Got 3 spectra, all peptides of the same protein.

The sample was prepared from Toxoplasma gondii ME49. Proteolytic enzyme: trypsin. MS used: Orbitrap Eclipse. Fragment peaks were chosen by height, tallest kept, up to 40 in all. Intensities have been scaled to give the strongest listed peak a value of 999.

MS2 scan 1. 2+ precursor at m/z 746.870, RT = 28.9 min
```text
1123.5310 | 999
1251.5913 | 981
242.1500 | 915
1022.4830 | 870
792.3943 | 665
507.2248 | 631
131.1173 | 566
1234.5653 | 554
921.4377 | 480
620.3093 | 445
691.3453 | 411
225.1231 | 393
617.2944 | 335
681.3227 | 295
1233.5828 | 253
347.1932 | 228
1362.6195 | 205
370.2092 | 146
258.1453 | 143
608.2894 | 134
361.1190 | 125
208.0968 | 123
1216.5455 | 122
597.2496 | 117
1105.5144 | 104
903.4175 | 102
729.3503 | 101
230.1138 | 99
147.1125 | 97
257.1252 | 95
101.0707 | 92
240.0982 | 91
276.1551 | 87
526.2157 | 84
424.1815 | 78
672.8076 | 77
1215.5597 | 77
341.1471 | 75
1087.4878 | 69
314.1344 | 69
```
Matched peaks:
147.1125: y1
276.1551: y2
347.1932: y3
507.2248: y4
620.3093: y5
691.3453: y6
792.3943: y7
921.4377: y8
1022.4830: y9
1123.5310: y10
1251.5913: y11
242.1500: b2
370.2092: b3
258.1453: y2-H2O
903.4175: y8-H2O
1105.5144: y10-H2O
1233.5828: y11-H2O
1234.5653: y11-NH3
617.2944: y11-H2O(2+)
1362.6195: y12-NH3
681.3227: y12-H2O(2+)
225.1231: b2-NH3
230.1138: int(QT)
257.1252: int(QQ)
361.1190: int(C(cam)AE)
101.0707: imm Q
Peptide call: LQQTTETALC(cam)AEK
Confidence: very high
Also possible: none

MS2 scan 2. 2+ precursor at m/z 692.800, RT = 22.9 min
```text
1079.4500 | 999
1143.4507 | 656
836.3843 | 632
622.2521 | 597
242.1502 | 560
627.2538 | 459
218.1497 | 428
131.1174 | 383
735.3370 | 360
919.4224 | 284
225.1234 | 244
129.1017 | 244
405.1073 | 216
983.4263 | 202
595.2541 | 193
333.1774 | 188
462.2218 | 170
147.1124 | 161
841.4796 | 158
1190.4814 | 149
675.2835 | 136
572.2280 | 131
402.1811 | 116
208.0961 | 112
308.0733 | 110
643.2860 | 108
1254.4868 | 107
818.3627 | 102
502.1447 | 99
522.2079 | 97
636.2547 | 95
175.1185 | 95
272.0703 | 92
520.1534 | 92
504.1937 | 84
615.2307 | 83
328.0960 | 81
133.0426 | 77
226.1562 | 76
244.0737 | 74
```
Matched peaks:
147.1124: y1
218.1497: y2
333.1774: y3
462.2218: y4
622.2521: y5
735.3370: y6
836.3843: y7
983.4263: y8
1143.4507: y9
572.2280: y9(2+)
636.2547: y10(2+)
242.1502: b2
402.1811: b3
129.1017: y1-H2O
818.3627: y7-H2O
919.4224: y8-CH4SO
1079.4500: y9-CH4SO
1254.4868: y10-NH3
627.2538: y10-H2O(2+)
225.1234: b2-NH3
308.0733: int(C(cam)M(ox))
405.1073: int(C(cam)ED)
522.2079: int(C(cam)M(ox)TL)
133.0426: imm C(cam)
Peptide call: IQC(cam)M(ox)TLC(cam)EDAK
Confidence: very high
Also possible: none

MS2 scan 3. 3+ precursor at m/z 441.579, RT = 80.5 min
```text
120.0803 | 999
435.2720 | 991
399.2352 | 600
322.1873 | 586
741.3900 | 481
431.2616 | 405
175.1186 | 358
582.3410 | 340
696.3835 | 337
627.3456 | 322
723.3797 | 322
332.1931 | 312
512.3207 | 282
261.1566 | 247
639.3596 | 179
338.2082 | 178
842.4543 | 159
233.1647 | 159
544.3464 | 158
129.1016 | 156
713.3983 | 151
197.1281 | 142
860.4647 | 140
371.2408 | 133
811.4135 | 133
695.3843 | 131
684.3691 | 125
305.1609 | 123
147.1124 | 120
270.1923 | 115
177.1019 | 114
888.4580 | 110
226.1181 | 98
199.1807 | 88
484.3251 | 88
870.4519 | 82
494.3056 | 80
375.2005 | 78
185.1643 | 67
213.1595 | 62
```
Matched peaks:
175.1186: y1
322.1873: y2
435.2720: y3
582.3410: y4
639.3596: y5
696.3835: y6
811.4135: y7
270.1923: b2
399.2352: b3
512.3207: b4
627.3456: b5
684.3691: b6
741.3900: b7
888.4580: b8
305.1609: y2-NH3
494.3056: b4-H2O
723.3797: b7-H2O
870.4519: b8-H2O
371.2408: a3
484.3251: a4
713.3983: a7
860.4647: a8
375.2005: int(GGFL)
120.0803: imm F
Peptide call: RIELDGGFLFR
Confidence: very high
Also possible: none

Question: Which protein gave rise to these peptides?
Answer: DEAD/DEAH box helicase domain-containing protein (TGME49_309570, A0A125YHN4).

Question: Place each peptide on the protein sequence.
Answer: LQQTTETALCAEK (339-351), RIELDGGFLFR (498-508), IQCMTLCEDAK (656-666).

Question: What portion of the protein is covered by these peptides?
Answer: 35 of its 840 residues (4%).